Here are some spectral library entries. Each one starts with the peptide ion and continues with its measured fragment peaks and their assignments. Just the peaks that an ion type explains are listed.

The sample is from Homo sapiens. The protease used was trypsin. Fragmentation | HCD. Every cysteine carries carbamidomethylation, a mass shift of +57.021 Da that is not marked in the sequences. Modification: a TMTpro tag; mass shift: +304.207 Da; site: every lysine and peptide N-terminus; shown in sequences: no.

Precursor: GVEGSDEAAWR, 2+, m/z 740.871
112.087[72] (immonium R-17);
159.092[29] (immonium W);
175.119[67] (y1);
305.215[24] (tag ion);
344.172[22] (y2-17);
362.236[12] (b1);
461.306[13] (b2);
503.272[44] (y4);
632.314[100] (y5);
849.427[28] (b6);
891.393[36] (y8);
978.467[18] (b7);
1049.506[18] (b8);
1120.543[16] (b9)
Est. probability: 99%

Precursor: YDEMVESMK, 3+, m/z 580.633
201.123[4] (int(VE-28));
229.118[5] (int(VE));
291.685[2] (y2^2);
305.215[7] (tag ion);
440.284[2] (a1);
451.321[60] (y1);
468.279[8] (b1);
582.361[19] (y2);
583.306[27] (b2);
651.381[2] (y3-18);
669.393[27] (y3);
684.353[14] (a3);
712.347[100] (b3);
780.423[7] (y4-18);
798.436[15] (y4);
815.392[16] (a4);
825.377[2] (b4-18);
843.388[77] (b4);
914.460[3] (a5);
942.456[10] (b5);
1071.498[3] (b6);
1140.519[3] (b7-18)
Est. probability: 99%

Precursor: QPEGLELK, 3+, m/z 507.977
143.118[14] (int(GL-28));
171.113[5] (int(GL));
199.107[8] (int(PE-28));
226.164[2] (y1^2);
227.103[9] (int(PE));
284.124[11] (int(PEG));
305.216[12] (tag ion);
405.280[7] (a1);
433.274[100] (b1);
451.321[81] (y1);
564.405[40] (y2);
631.376[3] (a3);
659.368[16] (b3);
675.437[6] (y3-18);
688.396[3] (a4);
693.446[16] (y3);
716.390[68] (b4);
801.481[6] (a5);
829.473[9] (b5);
863.555[5] (y5);
958.519[7] (b6)
Est. probability: 99%